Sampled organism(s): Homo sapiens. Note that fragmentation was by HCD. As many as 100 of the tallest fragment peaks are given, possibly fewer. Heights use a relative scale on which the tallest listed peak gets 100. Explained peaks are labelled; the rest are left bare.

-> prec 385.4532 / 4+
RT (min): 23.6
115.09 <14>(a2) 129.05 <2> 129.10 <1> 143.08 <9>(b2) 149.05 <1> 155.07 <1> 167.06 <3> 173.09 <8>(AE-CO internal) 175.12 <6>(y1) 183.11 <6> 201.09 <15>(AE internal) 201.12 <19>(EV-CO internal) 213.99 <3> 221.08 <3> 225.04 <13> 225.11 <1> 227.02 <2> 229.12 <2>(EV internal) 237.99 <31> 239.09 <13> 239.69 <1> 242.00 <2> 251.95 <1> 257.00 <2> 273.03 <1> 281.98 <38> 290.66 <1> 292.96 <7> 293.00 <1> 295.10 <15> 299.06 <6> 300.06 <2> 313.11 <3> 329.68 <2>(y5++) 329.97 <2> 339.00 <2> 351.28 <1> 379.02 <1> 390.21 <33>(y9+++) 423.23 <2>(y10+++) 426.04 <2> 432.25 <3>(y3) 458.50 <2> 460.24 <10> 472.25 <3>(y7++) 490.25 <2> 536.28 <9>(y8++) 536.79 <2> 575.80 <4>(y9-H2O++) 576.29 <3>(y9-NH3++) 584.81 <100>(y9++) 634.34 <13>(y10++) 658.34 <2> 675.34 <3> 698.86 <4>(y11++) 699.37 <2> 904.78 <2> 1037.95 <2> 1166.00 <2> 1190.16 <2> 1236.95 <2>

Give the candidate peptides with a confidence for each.
AAEVPQREPEKER (firm, 99%)

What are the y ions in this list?
y1, y3, y5, y7, y8, y9, y10 and y11.